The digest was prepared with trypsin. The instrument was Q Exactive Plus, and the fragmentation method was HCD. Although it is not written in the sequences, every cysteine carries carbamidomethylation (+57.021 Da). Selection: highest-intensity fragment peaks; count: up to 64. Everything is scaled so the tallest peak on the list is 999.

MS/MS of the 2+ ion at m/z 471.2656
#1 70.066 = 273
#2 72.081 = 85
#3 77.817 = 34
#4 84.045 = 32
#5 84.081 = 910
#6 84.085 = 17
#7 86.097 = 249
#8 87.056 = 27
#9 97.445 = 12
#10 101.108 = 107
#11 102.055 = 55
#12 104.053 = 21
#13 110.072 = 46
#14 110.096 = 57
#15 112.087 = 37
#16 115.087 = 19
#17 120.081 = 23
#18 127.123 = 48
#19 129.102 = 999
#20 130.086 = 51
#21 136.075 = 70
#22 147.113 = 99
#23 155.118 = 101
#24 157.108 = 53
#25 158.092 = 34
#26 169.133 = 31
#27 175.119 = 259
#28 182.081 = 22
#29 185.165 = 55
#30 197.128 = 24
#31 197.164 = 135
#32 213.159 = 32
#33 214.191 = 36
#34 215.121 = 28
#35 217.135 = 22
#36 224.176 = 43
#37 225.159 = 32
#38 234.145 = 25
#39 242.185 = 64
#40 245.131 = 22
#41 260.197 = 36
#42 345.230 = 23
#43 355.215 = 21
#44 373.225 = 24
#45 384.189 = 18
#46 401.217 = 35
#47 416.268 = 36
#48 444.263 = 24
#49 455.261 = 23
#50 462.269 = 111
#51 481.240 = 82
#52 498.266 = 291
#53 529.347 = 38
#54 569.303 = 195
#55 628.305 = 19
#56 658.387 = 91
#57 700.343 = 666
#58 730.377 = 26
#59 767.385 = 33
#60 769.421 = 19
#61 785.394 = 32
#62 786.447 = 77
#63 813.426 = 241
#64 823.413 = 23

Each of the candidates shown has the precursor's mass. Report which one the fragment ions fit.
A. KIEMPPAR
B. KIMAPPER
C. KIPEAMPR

Option B, KIMAPPER. Matched ions (b and y): 4 for A, 9 for B and 4 for C.

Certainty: confident, 99%
What each peak is:
70.066 → immonium P
84.045 → immonium E-H2O
84.081 → immonium K-NH3
86.097 → immonium L/I
101.108 → a1+
102.055 → immonium E
104.053 → immonium M
112.087 → immonium R-NH3
157.108 → y1-H2O+
158.092 → y1-NH3+
175.119 → y1+
214.191 → a2+
217.135 → internal-IM-CO
224.176 → b2-H2O+
225.159 → b2-NH3+
242.185 → b2+
245.131 → internal-IM
345.230 → a3+
355.215 → b3-H2O+
373.225 → b3+
384.189 → y3-NH3+
401.217 → y3+
416.268 → a4+
444.263 → b4+
481.240 → y4-NH3+
498.266 → y4+
569.303 → y5+
700.343 → y6+
813.426 → y7+